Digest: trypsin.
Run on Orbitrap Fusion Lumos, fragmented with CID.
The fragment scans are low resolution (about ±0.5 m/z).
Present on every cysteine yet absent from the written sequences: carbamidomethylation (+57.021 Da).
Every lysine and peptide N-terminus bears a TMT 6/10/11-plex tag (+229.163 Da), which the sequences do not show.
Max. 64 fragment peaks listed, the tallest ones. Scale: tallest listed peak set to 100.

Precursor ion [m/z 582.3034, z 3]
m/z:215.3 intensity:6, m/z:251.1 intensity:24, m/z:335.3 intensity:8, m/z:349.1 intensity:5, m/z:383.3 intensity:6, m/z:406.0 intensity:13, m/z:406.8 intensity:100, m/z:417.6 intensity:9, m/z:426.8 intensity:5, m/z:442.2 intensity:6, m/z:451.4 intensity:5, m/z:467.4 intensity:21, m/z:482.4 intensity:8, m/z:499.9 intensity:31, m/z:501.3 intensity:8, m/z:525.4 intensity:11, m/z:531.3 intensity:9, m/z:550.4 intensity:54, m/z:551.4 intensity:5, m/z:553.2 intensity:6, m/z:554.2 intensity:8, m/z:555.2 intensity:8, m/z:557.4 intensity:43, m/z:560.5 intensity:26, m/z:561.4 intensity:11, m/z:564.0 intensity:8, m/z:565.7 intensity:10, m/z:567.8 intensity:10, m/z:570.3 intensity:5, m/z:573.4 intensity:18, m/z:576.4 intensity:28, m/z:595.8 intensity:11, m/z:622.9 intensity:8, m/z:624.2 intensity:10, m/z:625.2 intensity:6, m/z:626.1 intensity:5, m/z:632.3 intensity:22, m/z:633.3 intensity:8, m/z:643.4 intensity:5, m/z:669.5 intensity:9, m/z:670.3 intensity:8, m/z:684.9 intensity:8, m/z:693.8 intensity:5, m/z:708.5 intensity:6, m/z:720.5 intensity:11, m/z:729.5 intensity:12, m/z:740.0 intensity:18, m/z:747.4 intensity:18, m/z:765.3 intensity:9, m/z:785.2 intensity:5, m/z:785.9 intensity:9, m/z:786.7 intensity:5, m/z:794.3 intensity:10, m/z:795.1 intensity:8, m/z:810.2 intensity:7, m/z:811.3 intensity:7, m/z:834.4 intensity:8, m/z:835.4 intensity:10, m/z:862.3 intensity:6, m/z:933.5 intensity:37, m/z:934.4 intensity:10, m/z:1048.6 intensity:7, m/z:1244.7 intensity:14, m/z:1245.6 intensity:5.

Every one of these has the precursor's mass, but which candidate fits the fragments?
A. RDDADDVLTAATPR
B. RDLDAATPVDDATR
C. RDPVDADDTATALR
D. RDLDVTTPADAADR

C, sequence RDPVDADDTATALR. b and y ions matched: 7 for A, 6 for B, 20 for C and 7 for D.

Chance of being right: 0.99
Fragment ions:
531.3	y5
632.3	y6
747.4	y7
862.3	y8
933.5	y9
467.4	y9^2
1048.6	y10
1244.7	y12
622.9	y12^2
501.3	b2
251.1	b2^2
349.1	b4^2
406.8	b5^2
499.9	b7^2
557.4	b8^2
643.4	b10^2
693.8	b11^2
729.5	b12^2
785.9	b13^2
794.3	b5-H2O
684.9	b11-H2O^2
720.5	b12-H2O^2
570.3	a3
576.4	prec-H2O^3
633.3	y6+i
934.4	y9+i
1245.6	y12+i